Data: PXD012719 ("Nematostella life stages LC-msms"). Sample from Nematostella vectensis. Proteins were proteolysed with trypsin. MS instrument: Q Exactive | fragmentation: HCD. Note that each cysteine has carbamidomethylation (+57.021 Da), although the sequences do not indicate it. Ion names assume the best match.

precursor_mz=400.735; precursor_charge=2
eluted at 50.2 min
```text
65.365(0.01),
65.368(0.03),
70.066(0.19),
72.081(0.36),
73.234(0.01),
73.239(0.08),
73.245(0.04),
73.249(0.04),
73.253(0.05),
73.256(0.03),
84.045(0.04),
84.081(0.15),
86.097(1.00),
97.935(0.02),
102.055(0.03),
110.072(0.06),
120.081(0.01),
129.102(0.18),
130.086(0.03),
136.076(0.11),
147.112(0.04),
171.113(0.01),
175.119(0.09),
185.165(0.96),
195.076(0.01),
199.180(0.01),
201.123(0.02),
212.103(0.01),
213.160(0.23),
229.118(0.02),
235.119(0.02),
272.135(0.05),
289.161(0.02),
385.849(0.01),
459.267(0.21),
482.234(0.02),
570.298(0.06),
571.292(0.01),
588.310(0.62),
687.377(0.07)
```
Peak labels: y1 +R 175.119, y2 +N 289.161, y4 +GL 459.267, y5 +E 588.310, y6 +V 687.377, b2 +LV 213.160, y2-NH3 272.135, y5-H2O 570.298, a2 185.165, GL internal 171.113, VE-CO internal 201.123, VE internal 229.118, Imm-V 72.081, Imm-E-H2O 84.045, Imm-L/I 86.097, Imm-E 102.055
Proposed peptides:
#1 LVEGLNR, 0.95
Mods: none
Elemental formula: C34H61N11O11
Cleavages seen: 5 of 6
From protein: Tr-type G domain-containing protein (NEMVEDRAFT_v1g162182, A7RSB9)
Position in protein: 492-498
Taxon: Nematostella vectensis
Observed mass: 799.455 Da
Order not fixed by the main ion series: G4-L5